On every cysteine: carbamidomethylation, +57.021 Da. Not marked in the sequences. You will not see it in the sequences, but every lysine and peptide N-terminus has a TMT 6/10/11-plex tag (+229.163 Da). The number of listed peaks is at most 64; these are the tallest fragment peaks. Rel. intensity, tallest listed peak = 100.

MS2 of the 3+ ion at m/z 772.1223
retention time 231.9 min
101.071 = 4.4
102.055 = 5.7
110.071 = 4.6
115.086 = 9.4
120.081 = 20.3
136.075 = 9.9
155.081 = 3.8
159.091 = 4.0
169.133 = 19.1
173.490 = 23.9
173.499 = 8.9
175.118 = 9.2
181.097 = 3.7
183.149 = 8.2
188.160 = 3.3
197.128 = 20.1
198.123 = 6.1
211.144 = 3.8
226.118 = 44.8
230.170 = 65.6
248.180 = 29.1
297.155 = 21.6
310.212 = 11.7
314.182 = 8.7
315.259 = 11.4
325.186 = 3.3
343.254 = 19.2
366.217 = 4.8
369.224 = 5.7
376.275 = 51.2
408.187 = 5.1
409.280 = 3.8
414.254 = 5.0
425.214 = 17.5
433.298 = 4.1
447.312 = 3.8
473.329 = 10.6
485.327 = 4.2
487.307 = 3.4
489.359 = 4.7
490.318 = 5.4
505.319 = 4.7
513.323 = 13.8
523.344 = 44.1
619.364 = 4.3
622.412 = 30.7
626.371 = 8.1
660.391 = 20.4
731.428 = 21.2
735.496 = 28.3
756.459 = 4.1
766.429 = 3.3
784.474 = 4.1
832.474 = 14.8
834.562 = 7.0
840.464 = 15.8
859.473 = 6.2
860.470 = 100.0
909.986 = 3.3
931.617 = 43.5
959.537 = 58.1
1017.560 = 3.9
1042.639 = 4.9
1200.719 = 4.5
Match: PSVFAEVPQAQPVLVFK, probability 99%
PTMs: only the fixed ones
Error: -2.2 ppm
Explained intensity: 72%
Bond coverage: 12 of 16
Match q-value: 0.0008
Protein: Aspartate aminotransferase, cytoplasmic (GOT1, P00503)
Observed mass: 2313.345 Da
Order taken from the database: P1-S2, P8-Q11
Marked peaks:
- imm Q, 101.071
- imm E, 102.055
- imm F, 120.081
- int VP-CO, 169.133
- int VP, 197.128
- int PQ-CO, 198.123
- int PQ, 226.118
- intact tag, 230.170
- int PQA, 297.155
- int PVL, 310.212
- int VPQ, 325.186
- y1, 376.275
- int PVLV, 409.280
- b2, 414.254
- int PQAQ, 425.214
- a3, 485.327
- b3, 513.323
- y2, 523.344
- y3, 622.412
- b4, 660.391
- b5, 731.428
- y4, 735.496
- a6, 832.474
- y5, 834.562
- b6, 860.470
- y6, 931.617
- b7, 959.537
- y7-NH3, 1042.639

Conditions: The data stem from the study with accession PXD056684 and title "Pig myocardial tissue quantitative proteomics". Origin (species): Sus scrofa domesticus. Proteolysis was carried out with trypsin. Fragmentation was carried out by HCD, with Orbitrap Fusion as the instrument.